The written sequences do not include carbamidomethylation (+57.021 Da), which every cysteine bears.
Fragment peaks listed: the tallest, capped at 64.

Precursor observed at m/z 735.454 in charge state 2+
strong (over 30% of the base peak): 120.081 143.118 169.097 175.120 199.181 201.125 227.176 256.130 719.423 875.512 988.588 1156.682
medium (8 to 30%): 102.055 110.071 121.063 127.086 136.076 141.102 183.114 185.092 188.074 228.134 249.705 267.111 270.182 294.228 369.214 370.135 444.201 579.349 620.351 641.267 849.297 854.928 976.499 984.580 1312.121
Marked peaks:
- y(1) +R, 175.12
- y(5), 620.35
- y(6) +V, 719.42
- y(8) +GV, 875.51
- y(9) +L, 988.59
- y(11) +PA, 1156.68
- b(2) +LL, 227.18
- a(2), 199.18
- internal-PA-CO, 141.10
- internal-PA, 169.10
- internal-LS-H2O, 183.11
- internal-SP, 185.09
- internal-LS, 201.13
- internal-LN, 228.13
- internal-SPA, 256.13
- internal-LGV, 270.18
- internal-LSPA, 369.21
- F immonium, 120.08
Peptide call: LLSPALGVVFLNAR
Confidence: secure, 99%
Close rivals: none
Formula: C69H116N18O17 | Explained intensity: 64% | Cleavages seen: 7 of 13 | Taxon: Mus musculus | Residues the ladder does not order: P4-A5, G7-V8, F10-A13

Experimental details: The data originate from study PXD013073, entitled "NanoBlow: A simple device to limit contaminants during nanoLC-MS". The sample under study is from Mus musculus. The study tests a simple gas-curtain device (NanoBlow) that keeps contaminant ions out of the mass spectrometer inlet during nanoLC-MS. A mouse brain tryptic digest was injected repeatedly at two peptide loads to follow contaminant build-up and peptide identifications over many injections. Whole mouse brain lysed in SDC, reduced/alkylated, trypsin digested, HLB-SPE cleanup; Easy-nLC 1000 with 7 cm C18-AQ column, 12 or 120 min gradients, Q Exactive positive mode, top-15 DDA HCD. Experimental condition: material: brain tryptic digest; dose: 100 ng peptide injected. The sample was digested using trypsin. Instrument: Q Exactive, HCD.